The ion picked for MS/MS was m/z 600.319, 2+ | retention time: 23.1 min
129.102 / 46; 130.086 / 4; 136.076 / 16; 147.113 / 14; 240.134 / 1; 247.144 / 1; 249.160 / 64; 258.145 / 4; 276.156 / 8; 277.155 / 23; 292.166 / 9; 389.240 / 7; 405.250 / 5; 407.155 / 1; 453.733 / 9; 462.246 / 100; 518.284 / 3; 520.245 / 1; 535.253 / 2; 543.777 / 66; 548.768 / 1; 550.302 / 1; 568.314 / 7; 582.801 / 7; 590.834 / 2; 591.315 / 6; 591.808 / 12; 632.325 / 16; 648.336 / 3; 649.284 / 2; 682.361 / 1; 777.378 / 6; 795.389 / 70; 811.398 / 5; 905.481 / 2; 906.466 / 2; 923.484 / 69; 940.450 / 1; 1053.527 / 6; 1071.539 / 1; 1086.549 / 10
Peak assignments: 129.10 is y1-H2O | 130.09 is y1-NH3 | 136.08 is immonium Y | 147.11 is y1 | 249.16 is a2 | 258.15 is y2-H2O | 276.16 is y2 | 277.16 is b2 | 292.17 is int YK | 389.24 is y3 | 405.25 is b3 | 407.16 is int YNE | 462.25 is y7^2+ | 518.28 is y4 | 520.25 is int YNEL | 535.25 is int KYNE | 543.78 is y8^2+ | 550.30 is b4-H2O | 568.31 is b4 | 591.32 is precursor-H2O^2+ | 591.81 is precursor-NH3^2+ | 632.33 is y5 | 682.36 is b5 | 777.38 is y6-H2O | 795.39 is y6 | 811.40 is b6 | 905.48 is y7-H2O | 906.47 is b7-H2O | 923.48 is y7 | 1053.53 is b8 | 1086.55 is y8
Best candidate: LYKYNELEK (confidence 0.99)
Mods: none
Bonds covered: 8 of 8
Precursor neutral mass: 1198.623 Da

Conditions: Recorded for this sample: run type: standard. Fragmentation mode: HCD. The sample consists of synthetic peptides.